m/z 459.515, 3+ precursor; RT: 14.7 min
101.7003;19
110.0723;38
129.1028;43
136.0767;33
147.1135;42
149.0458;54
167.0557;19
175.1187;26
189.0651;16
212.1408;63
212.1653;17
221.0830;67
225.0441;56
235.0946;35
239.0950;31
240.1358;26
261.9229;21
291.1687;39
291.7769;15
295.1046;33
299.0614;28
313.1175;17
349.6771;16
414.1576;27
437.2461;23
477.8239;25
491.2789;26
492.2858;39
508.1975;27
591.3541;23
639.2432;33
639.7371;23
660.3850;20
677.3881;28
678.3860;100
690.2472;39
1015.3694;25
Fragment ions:
110.0723,immonium H
175.1187,y1
414.1576,y6++
508.1975,y8++
639.2432,y10++
690.2472,y5
1015.3694,y8
Proposed peptide: VC(+45.99)ISTHC(+45.99)HNDR
Confidence: very strong
Elemental formula: C52H85N19O17S4
Monoisotopic mass: 1375.5254 Da
Share of listed intensity explained: 18%
Cleavages seen: 5 of 10
Observed mass: 1375.523 Da

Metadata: Sample: Saccharomyces cerevisiae. Sample conditions: material: mitochondria; method: Orbitrap Exploris 480, DDA positive mode. Digestion of the proteins employed trypsin.